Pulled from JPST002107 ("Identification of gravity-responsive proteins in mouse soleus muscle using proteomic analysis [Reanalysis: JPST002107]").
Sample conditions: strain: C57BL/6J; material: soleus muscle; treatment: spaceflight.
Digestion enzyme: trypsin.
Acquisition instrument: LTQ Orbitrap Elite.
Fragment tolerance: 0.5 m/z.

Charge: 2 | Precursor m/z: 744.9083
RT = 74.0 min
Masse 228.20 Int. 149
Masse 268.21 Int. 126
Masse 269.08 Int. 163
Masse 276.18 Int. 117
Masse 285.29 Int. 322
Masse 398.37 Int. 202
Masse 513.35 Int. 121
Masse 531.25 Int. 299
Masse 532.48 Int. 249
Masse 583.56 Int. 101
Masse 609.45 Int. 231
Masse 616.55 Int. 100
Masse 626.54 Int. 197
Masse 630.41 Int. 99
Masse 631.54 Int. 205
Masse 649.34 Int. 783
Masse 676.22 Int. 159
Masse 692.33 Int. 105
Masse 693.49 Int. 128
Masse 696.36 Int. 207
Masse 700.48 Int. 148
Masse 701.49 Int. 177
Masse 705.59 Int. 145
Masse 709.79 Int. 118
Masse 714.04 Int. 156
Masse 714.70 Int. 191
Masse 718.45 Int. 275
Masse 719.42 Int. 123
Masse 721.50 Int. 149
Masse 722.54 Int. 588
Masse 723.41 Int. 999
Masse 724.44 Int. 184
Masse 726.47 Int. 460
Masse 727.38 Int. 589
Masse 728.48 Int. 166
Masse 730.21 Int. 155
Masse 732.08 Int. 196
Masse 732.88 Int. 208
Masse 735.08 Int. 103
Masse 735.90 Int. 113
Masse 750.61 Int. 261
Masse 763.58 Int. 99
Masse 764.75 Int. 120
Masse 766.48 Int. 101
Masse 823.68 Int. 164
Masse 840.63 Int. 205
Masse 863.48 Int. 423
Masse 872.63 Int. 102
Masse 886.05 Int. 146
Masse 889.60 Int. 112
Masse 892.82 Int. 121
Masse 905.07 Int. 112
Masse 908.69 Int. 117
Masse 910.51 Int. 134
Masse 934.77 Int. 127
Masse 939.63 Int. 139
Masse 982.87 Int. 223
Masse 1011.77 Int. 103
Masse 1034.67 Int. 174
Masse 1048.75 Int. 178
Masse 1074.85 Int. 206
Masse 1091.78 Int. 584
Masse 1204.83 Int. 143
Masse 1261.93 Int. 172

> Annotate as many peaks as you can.
mz,ion
276.18,y2+ +EK
649.34,y5+ +PFE
750.61,y6+ +T
863.48,y7+ +I
1034.67,y8+ +K(carb)
1091.78,y9+ +G
1204.83,y10+ +I
1261.93,y11+ +G
228.20,b2+ +NL
285.29,b3+ +G
398.37,b4+ +I
626.54,b6+ +GK(carb)
840.63,b8+ +IT
268.21,b3-NH3+
609.45,b6-NH3+
721.50,b7-H2O+
722.54,b7-NH3+
823.68,b8-NH3+
631.54,y11++ or y5-H2O+
735.90,precursor-H2O++

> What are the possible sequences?
NLGIGK(carb)ITPFEEK
Confidence: 90%

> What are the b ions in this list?
b2, b3, b4, b6 and b8.